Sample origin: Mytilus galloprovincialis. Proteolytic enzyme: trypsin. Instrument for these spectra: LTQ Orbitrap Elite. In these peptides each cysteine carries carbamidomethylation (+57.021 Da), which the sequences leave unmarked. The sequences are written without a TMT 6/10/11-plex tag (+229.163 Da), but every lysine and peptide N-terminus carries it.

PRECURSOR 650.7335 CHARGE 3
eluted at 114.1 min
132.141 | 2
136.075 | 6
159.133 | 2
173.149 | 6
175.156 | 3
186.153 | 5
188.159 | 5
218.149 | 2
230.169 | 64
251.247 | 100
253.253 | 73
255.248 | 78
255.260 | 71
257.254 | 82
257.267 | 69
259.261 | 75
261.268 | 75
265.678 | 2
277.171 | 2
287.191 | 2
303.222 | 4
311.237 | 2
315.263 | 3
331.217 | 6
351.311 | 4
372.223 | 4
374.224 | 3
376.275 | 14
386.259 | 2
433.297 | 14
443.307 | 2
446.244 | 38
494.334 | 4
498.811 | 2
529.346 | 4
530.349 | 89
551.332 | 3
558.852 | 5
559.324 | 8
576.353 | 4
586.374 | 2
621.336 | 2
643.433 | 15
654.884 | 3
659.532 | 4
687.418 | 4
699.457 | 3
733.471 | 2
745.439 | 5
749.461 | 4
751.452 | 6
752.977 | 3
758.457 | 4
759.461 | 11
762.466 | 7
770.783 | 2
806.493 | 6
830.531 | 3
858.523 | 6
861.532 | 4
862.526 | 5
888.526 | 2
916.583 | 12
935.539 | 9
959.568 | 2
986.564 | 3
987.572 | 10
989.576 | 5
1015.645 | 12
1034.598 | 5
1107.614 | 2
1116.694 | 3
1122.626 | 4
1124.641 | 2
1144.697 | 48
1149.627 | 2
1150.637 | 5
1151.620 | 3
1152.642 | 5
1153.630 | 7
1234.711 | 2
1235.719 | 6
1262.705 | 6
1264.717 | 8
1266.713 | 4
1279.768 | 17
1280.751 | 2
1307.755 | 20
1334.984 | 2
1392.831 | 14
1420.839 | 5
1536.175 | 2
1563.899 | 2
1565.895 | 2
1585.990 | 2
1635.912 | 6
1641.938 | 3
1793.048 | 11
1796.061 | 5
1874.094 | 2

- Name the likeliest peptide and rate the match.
  1. TDIKVEYLPGK [0.99]

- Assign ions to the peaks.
  Imm-Y = 136.075 | tag ion = 230.169 | y3++ = 265.678 | a1 = 303.222 | b1 = 331.217 | y1 = 376.275 | y2 = 433.297 | b2 = 446.244 | y3 = 530.349 | b3 = 559.324 | int(DIK) = 586.374 | y4 = 643.433 | int(IKVE) = 699.457 | y9++ = 752.977 | y5 = 806.493 | b4 = 916.583 | y6 = 935.539 | b5 = 1015.645 | y7 = 1034.598 | a6 = 1116.694 | b6 = 1144.697 | a7 = 1279.768 | b7 = 1307.755 | b8 = 1420.839

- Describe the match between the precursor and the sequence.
  The calculated value is m/z 650.7341, and the resulting error is -1.0 ppm.

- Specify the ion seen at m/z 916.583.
  Peak m/z 916.583 -> b4: the first 4 residues (TDIK), charge 1+.

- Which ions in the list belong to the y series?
  y1, y2, y3, y4, y5, y6, y7 and y9.